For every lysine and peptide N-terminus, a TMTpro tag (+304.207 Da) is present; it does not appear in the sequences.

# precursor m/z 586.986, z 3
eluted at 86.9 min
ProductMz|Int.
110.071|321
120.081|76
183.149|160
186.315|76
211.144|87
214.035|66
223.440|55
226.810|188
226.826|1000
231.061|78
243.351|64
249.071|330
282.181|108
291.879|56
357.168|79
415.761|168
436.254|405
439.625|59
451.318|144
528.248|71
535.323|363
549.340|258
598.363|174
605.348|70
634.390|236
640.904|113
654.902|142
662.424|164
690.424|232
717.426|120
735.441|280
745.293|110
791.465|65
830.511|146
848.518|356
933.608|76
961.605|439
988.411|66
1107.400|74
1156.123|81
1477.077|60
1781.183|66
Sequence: MVVTLIHPIAMDD
Reliability: 0.99
Calculated mass: 1757.9381 Da
Bonds covered: 10 of 12
Order not fixed by the main ion series: H7-P8
Assignments:
110.071	Imm-H
183.149	PI-CO internal
211.144	PI internal
231.061	y2-H2O+
249.071	y2+
282.181	PIA internal
436.254	b1+
528.248	PIAMD internal
535.323	b2+
598.363	b8++
634.390	b3+
654.902	b9++
690.424	b10++
717.426	b4-H2O+
735.441	b4+
830.511	b5-H2O+
848.518	b5+
933.608	a6+
961.605	b6+

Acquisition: For digestion, trypsin was used. The data come from Orbitrap Fusion Lumos.